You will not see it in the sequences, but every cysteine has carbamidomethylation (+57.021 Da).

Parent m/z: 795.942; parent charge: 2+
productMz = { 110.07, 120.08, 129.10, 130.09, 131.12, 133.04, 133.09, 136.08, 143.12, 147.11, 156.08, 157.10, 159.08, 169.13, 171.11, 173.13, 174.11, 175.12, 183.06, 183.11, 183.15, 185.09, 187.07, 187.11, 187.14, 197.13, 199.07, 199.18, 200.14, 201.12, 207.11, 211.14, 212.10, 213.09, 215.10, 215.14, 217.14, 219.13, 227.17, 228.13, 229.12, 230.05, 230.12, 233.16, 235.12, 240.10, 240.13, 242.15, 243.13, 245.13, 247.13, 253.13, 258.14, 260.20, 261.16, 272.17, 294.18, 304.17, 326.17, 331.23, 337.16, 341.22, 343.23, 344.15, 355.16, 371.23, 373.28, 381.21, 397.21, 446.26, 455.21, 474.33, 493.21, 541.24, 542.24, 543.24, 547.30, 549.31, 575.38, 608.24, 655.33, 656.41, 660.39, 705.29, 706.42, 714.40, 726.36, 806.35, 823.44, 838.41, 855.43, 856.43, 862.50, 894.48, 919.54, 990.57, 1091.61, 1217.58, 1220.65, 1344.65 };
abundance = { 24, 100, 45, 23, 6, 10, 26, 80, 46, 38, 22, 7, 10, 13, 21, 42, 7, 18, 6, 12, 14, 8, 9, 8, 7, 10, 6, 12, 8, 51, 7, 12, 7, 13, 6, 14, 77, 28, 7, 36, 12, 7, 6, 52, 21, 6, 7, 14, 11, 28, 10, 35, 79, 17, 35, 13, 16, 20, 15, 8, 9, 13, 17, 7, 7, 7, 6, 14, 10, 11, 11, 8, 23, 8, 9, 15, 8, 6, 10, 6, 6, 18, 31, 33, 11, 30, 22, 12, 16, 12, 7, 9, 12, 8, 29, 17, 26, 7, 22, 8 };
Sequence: SLGIETAGGVMTTLIK (0.99)
Modified residues: none; Chemical formula: C69H123N17O23S; Matched intensity: 27%; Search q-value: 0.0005; Observed mass: 1589.869 Da; Cleavage: one end was not made by the enzyme
Peaks accounted for: 147.11 y1 | 260.20 y2 | 373.28 y3 | 474.33 y4 | 575.38 y5 | 706.42 y6 | 862.50 y8 | 919.54 y9 | 990.57 y10 | 1091.61 y11 | 1220.65 y12 | 201.12 b2 | 258.14 b3 | 371.23 b4 | 129.10 y1-H2O | 130.09 y1-NH3 | 183.11 b2-H2O | 240.13 b3-H2O | 173.13 a2 | 343.23 a4 | 212.10 internal TAG-H2O | 230.12 internal TAG

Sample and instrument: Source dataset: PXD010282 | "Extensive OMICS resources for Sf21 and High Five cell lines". Species listed for the study: Spodoptera frugiperda and Trichoplusia ni. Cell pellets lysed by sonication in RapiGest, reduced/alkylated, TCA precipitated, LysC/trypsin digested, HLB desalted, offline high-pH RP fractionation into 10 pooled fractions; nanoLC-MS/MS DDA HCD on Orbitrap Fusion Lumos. Experimental condition: strain: Sf21; material: cells; extract: tryptic peptides, high pH reversed-phase prefractionated; method: MaxQuant Andromeda peak list, HCD FTMS. Digestion enzyme: trypsin. Processing: isotope clusters collapsed and converted to charge 1; other peaks left as measured.